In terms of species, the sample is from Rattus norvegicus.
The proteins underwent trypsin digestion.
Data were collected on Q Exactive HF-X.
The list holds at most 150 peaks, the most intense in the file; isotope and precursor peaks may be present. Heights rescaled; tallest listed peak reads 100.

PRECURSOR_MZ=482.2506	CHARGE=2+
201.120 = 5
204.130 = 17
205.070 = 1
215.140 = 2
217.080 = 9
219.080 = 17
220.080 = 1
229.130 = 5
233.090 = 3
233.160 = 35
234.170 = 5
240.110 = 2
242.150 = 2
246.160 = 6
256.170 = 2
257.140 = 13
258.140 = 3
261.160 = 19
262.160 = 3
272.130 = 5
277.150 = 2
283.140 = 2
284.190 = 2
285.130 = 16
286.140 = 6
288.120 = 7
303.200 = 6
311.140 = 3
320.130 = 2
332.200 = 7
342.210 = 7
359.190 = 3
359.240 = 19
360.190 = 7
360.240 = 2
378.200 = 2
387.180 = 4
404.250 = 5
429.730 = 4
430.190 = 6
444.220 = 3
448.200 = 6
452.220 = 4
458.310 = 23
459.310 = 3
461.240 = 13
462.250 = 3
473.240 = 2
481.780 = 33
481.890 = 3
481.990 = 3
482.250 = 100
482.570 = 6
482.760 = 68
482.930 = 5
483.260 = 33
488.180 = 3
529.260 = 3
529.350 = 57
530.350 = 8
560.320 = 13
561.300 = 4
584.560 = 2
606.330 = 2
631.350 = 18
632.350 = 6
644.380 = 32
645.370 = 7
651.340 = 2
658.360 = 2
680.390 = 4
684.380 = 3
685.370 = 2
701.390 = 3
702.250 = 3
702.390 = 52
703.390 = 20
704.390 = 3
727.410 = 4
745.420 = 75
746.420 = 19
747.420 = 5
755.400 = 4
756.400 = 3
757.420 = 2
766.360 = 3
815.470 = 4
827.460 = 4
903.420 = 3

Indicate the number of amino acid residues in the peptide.
Number of residues: 9.

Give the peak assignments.
b2 (219.080), y2-NH3 (229.130), y2 (246.160), internal-DAV (286.140), internal-TDA (288.120), b3 (320.130), y3-NH3 (342.210), y3 (359.240), y3 13C (360.240), y8-H2O²⁺ (429.730), y4 (458.310), y4 13C (459.310), precursor-H2O²⁺ (473.240), precursor²⁺ (482.250), b5-H2O (488.180), y5 (529.350), y5 13C (530.350), y6 (644.380), y7-H2O (727.410), y7 (745.420), y7 13C (746.420), y7 13C2 (747.420)

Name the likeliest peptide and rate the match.
SMTDAVLAR
Est. probability: 0.99

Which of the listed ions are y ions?
y2, y3, y4, y5, y6 and y7.

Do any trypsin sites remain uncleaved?
None were missed.

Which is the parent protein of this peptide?
Ornithine transcarbamylase, mitochondrial (Otc, P00481), residues 133 to 141.

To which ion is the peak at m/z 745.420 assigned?
The signal at m/z 745.420 is annotated y7: the last 7 residues (TDAVLAR), charge 1+.